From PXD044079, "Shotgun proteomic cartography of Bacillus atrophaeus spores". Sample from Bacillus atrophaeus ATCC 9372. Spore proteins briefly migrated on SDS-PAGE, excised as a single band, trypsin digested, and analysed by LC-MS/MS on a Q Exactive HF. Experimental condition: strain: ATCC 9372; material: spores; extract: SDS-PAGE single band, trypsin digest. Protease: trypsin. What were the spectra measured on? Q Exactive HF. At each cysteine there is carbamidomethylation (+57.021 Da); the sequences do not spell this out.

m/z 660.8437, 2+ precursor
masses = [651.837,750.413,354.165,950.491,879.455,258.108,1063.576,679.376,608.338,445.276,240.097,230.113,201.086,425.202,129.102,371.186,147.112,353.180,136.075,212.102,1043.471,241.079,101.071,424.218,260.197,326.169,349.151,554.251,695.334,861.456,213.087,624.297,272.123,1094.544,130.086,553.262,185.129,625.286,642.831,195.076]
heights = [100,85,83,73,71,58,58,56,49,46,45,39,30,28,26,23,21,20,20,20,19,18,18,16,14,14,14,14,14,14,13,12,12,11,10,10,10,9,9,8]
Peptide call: QELAEAAYGQLK
ID confidence: 99%
Modifications: none | Elemental formula: C58H93N15O20 | Monoisotopic mass: 1319.6721 Da | Error: +0.5 ppm | Explained intensity: 90% | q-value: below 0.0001 | Protein: Aminotransferase (BATR1942_02230, A0ABM5LUG0) | Observed mass: 1319.673 Da | Residues whose order the peaks leave open: Q1-E2, G9-Q10
Ion assignments:
147.112	y1
260.197	y2
445.276	y4
608.338	y5
679.376	y6
750.413	y7
879.455	y8
950.491	y9
1063.576	y10
258.108	b2
129.102	y1-H2O
130.086	y1-NH3
240.097	b2-H2O
241.079	b2-NH3
353.180	b3-H2O
354.165	b3-NH3
424.218	b4-H2O
425.202	b4-NH3
553.262	b5-H2O
624.297	b6-H2O
625.286	b6-NH3
695.334	b7-H2O
1043.471	b10-H2O
101.071	a1
230.113	a2
651.837	prec-H2O^2+
185.129	int(LA)
201.086	int(AE)
272.123	int(AEA)
349.151	int(YGQ)
136.075	immonium Y